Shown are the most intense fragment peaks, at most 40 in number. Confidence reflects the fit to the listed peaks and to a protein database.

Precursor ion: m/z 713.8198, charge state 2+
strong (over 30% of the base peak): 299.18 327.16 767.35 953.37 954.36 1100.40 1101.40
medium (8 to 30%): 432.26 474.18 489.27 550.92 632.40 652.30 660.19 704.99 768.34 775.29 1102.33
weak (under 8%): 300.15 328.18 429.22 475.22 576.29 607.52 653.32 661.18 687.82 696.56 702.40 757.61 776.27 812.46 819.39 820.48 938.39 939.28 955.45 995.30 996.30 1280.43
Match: YYFWDYGN[Deamidated]GLK
Chance of being right: 95%
Chemical formula: C71H87N13O19
Theoretical neutral mass: 1425.6241 Da
Error: +0.7 ppm
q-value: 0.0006
Fragment ions:
299.18 a2 or y3-H2O
327.16 b2
432.26 y4
474.18 b3
475.22 b3 M+1
489.27 y5
550.92 y9++
632.40 y10++ or a4
652.30 y6
653.32 y6 M+1
660.19 b4
661.18 b4 M+1
704.99 p-H2O++
767.35 y7
768.34 y7 M+1
775.29 b5
776.27 b5 M+1
938.39 b6
939.28 b6 M+1
953.37 y8
954.36 y8 M+1
995.30 b7
996.30 b7 M+1
1100.40 y9
1101.40 y9 M+1
1280.43 b10

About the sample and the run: The sample material stems from Magallana gigas. Recorded for this sample: material: gill mitochondria; extract: phosphoprotein-enriched mitochondrial proteins. Digestion enzyme: trypsin. The peptide ions were fragmented by CID. Fragment masses are of low resolution, good to about 0.5 m/z.